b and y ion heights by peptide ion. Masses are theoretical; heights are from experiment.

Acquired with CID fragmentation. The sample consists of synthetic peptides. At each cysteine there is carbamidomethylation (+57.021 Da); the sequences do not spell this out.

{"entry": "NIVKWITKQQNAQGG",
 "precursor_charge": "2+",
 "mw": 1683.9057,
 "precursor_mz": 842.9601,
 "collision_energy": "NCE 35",
 "ions": {"261.119": [6, "y3"],"327.203": [40, "b3"],"332.156": [2, "y4"],"415.709": [1, "y8²⁺"],"428.258": [19, "b7²⁺"],"446.199": [8, "y5"],"455.298": [16, "b4"],"466.233": [8, "y9²⁺"],"492.305": [2, "b8²⁺"],"556.335": [43, "b9²⁺"],"574.258": [13, "y6"],"620.364": [27, "b10²⁺"],"641.377": [44, "b5"],"677.385": [29, "b11²⁺"],"679.862": [43, "y12²⁺"],"702.317": [30, "y7"],"712.904": [24, "b12²⁺"],"729.397": [73, "y13²⁺"],"754.461": [75, "b6"],"776.933": [91, "b13²⁺"],"785.939": [19, "y14²⁺"],"805.444": [100, "b14²⁺"],"830.411": [34, "y8"],"855.509": [15, "b7"],"931.459": [78, "y9"],"983.604": [38, "b8"],"1044.543": [56, "y10"],"1111.662": [25, "b9"],"1230.623": [64, "y11"],"1239.721": [22, "b10"],"1353.764": [12, "b11"],"1358.718": [18, "y12"],"1424.801": [14, "b12"],"1457.786": [5, "y13"]}}

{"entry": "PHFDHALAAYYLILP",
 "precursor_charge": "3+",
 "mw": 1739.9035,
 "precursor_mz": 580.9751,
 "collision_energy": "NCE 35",
 "ions": {"191.597": [1, "b3²⁺"],"229.155": [3, "y2"],"235.119": [1, "b2"],"249.111": [1, "b4²⁺"],"342.239": [1, "y3"],"353.159": [1, "b6²⁺"],"382.187": [1, "b3"],"409.701": [1, "b7²⁺"],"445.219": [1, "b8²⁺"],"455.323": [1, "y4"],"480.738": [1, "b9²⁺"],"497.214": [1, "b4"],"562.270": [1, "b10²⁺"],"618.386": [1, "y5"],"634.273": [1, "b5"],"643.801": [1, "b11²⁺"],"680.369": [1, "y12²⁺"],"700.343": [8, "b12²⁺"],"705.310": [1, "b6"],"753.903": [1, "y13²⁺"],"756.885": [61, "b13²⁺"],"781.449": [1, "y6"],"813.427": [100, "b14²⁺"],"818.394": [1, "b7"],"822.433": [1, "y14²⁺"],"852.487": [1, "y7"],"889.432": [1, "b8"],"923.524": [1, "y8"],"960.469": [1, "b9"],"1107.645": [1, "y10"],"1123.532": [1, "b10"],"1286.595": [1, "b11"],"1399.679": [1, "b12"]}}

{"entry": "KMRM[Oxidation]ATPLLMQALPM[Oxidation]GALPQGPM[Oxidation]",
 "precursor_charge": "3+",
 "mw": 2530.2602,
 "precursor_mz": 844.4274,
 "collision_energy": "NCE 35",
 "ions": {"260.143": [1, "b2"],"263.106": [6, "y2"],"282.143": [1, "b4²⁺"],"320.127": [8, "y3"],"368.186": [1, "b6²⁺"],"416.244": [1, "b3"],"448.186": [1, "y4"],"473.254": [3, "b8²⁺"],"529.796": [8, "b9²⁺"],"545.239": [26, "y5"],"563.279": [2, "b4"],"595.316": [10, "b10²⁺"],"634.316": [2, "b5"],"658.323": [6, "y6"],"659.346": [9, "b11²⁺"],"694.864": [15, "b12²⁺"],"729.360": [2, "y7"],"735.364": [3, "b6"],"751.406": [60, "b13²⁺"],"786.381": [5, "y8"],"799.933": [3, "b14²⁺"],"832.417": [2, "b7"],"873.450": [3, "b15²⁺"],"901.961": [1, "b16²⁺"],"933.417": [1, "y9"],"937.480": [12, "b17²⁺"],"945.501": [2, "b8"],"994.022": [100, "b18²⁺"],"1030.470": [29, "y10"],"1042.548": [3, "b19²⁺"],"1058.585": [1, "b9"],"1106.577": [54, "b20²⁺"],"1135.088": [51, "b21²⁺"],"1143.554": [8, "y11"],"1183.614": [4, "b22²⁺"],"1189.625": [1, "b10"],"1202.090": [1, "y22²⁺"],"1214.591": [3, "y12"],"1317.684": [1, "b11"],"1342.649": [4, "y13"],"1388.721": [1, "b12"],"1473.690": [3, "y14"],"1501.805": [1, "b13"],"1586.774": [1, "y15"],"1699.858": [1, "y16"],"1796.911": [1, "y17"],"1802.915": [1, "b16"]}}

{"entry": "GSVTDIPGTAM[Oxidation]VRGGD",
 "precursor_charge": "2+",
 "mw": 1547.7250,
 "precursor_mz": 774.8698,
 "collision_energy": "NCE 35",
 "ions": {"244.129": [1, "b3"],"248.088": [1, "y3"],"345.177": [1, "b4"],"404.189": [3, "y4"],"440.203": [1, "y9²⁺"],"460.204": [3, "b5"],"488.729": [5, "y10²⁺"],"503.257": [2, "y5"],"545.271": [7, "y11²⁺"],"573.288": [27, "b6"],"602.785": [1, "y12²⁺"],"650.293": [3, "y6"],"651.330": [3, "b13²⁺"],"653.309": [4, "y13²⁺"],"670.341": [1, "b7"],"679.840": [1, "b14²⁺"],"702.843": [1, "y14²⁺"],"708.351": [2, "b15²⁺"],"721.330": [5, "y7"],"727.362": [1, "b8"],"746.359": [1, "y15²⁺"],"822.377": [2, "y8"],"828.410": [2, "b9"],"879.399": [4, "y9"],"899.447": [2, "b10"],"976.452": [100, "y10"],"1046.482": [1, "b11"],"1089.536": [6, "y11"],"1145.551": [2, "b12"],"1204.563": [3, "y12"],"1301.652": [1, "b13"],"1305.610": [1, "y13"],"1415.695": [1, "b15"]}}

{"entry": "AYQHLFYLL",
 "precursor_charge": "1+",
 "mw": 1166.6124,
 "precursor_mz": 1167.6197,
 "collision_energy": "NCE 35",
 "ions": {"363.166": [1, "b3"],"408.249": [1, "y3"],"500.225": [4, "b4"],"555.318": [1, "y4"],"613.309": [18, "b5"],"668.402": [1, "y5"],"760.378": [34, "b6"],"805.461": [7, "y6"],"923.441": [63, "b7"],"933.519": [1, "y7"],"1036.525": [100, "b8"],"1096.583": [1, "y8"]}}

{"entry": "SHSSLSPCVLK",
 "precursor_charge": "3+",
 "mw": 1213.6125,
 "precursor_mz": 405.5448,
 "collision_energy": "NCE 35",
 "ions": {"147.113": [5, "y1"],"180.136": [1, "y3²⁺"],"200.085": [1, "b4²⁺"],"225.098": [2, "b2"],"256.627": [3, "b5²⁺"],"260.152": [3, "y4²⁺"],"260.197": [3, "y2"],"300.143": [42, "b6²⁺"],"308.678": [43, "y5²⁺"],"312.130": [1, "b3"],"348.669": [17, "b7²⁺"],"352.194": [15, "y6²⁺"],"359.265": [2, "y3"],"399.162": [100, "b4"],"478.219": [7, "b9²⁺"],"512.246": [8, "b5"],"519.296": [3, "y4"],"534.761": [13, "b10²⁺"],"564.298": [3, "y10²⁺"],"599.278": [16, "b6"],"616.349": [42, "y5"],"696.331": [1, "b7"],"703.381": [4, "y6"],"955.430": [1, "b9"]}}

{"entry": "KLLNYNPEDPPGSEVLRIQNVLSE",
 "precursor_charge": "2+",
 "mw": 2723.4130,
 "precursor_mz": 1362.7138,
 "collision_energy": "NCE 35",
 "ions": {"469.313": [1, "b4"],"561.288": [1, "y5"],"632.377": [2, "b5"],"689.346": [1, "y6"],"713.354": [1, "b13²⁺"],"722.394": [1, "y13²⁺"],"746.420": [5, "b6"],"802.430": [1, "y7"],"819.446": [1, "y15²⁺"],"827.410": [1, "b15²⁺"],"843.472": [1, "b7"],"941.481": [1, "y17²⁺"],"958.532": [1, "y8"],"962.002": [1, "b17²⁺"],"972.515": [2, "b8"],"990.008": [1, "y18²⁺"],"1018.544": [1, "b18²⁺"],"1047.029": [1, "y19²⁺"],"1071.616": [4, "y9"],"1082.573": [1, "b19²⁺"],"1087.542": [100, "b9"],"1128.561": [1, "y20²⁺"],"1139.595": [1, "b20²⁺"],"1170.684": [1, "y10"],"1184.595": [1, "b10"],"1185.582": [1, "y21²⁺"],"1189.129": [5, "b21²⁺"],"1242.124": [1, "y22²⁺"],"1245.671": [7, "b22²⁺"],"1281.647": [1, "b11"],"1289.187": [1, "b23²⁺"],"1298.666": [1, "y23²⁺"],"1299.727": [1, "y11"],"1338.669": [1, "b12"]}}

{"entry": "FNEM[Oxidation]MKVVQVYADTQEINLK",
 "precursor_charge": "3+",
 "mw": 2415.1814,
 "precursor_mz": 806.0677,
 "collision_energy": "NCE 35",
 "ions": {"244.166": [1, "y4²⁺"],"260.197": [5, "y2"],"262.119": [1, "b2"],"374.240": [13, "y3"],"391.161": [4, "b3"],"399.170": [1, "b6²⁺"],"423.240": [1, "y7²⁺"],"448.704": [1, "b7²⁺"],"487.324": [7, "y4"],"498.238": [3, "b8²⁺"],"516.272": [4, "y9²⁺"],"538.197": [3, "b4"],"562.267": [14, "b9²⁺"],"597.804": [9, "y10²⁺"],"611.802": [27, "b10²⁺"],"616.366": [16, "y5"],"647.338": [10, "y11²⁺"],"669.237": [8, "b5"],"693.333": [29, "b11²⁺"],"711.367": [10, "y12²⁺"],"728.852": [35, "b12²⁺"],"744.425": [15, "y6"],"760.901": [14, "y13²⁺"],"786.365": [15, "b13²⁺"],"797.332": [100, "b6"],"836.889": [10, "b14²⁺"],"845.473": [7, "y7"],"874.483": [4, "y15²⁺"],"896.400": [8, "b7"],"900.918": [7, "b15²⁺"],"940.003": [4, "y16²⁺"],"960.500": [25, "y8"],"965.440": [15, "b16²⁺"],"995.469": [10, "b8"],"1013.521": [26, "y17²⁺"],"1021.982": [18, "b17²⁺"],"1031.537": [33, "y9"],"1078.042": [7, "y18²⁺"],"1079.003": [12, "b18²⁺"],"1123.527": [11, "b9"],"1135.545": [32, "b19²⁺"],"1194.600": [14, "y10"],"1222.596": [13, "b10"],"1293.668": [3, "y11"],"1385.659": [1, "b11"],"1421.727": [2, "y12"],"1456.696": [1, "b12"],"1571.723": [1, "b13"]}}

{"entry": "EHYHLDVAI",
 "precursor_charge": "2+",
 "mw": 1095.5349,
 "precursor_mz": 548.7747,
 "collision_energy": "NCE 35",
 "ions": {"203.139": [11, "y2"],"267.109": [2, "b2"],"284.119": [1, "b4²⁺"],"302.207": [2, "y3"],"334.192": [1, "y6²⁺"],"398.175": [3, "b6²⁺"],"415.724": [1, "y7²⁺"],"417.234": [2, "y4"],"430.172": [1, "b3"],"447.709": [34, "b7²⁺"],"483.227": [100, "b8²⁺"],"530.318": [7, "y5"],"567.231": [2, "b4"],"667.377": [1, "y6"],"680.315": [3, "b5"],"795.342": [5, "b6"],"830.441": [4, "y7"],"894.410": [17, "b7"],"965.448": [12, "b8"],"967.500": [1, "y8"]}}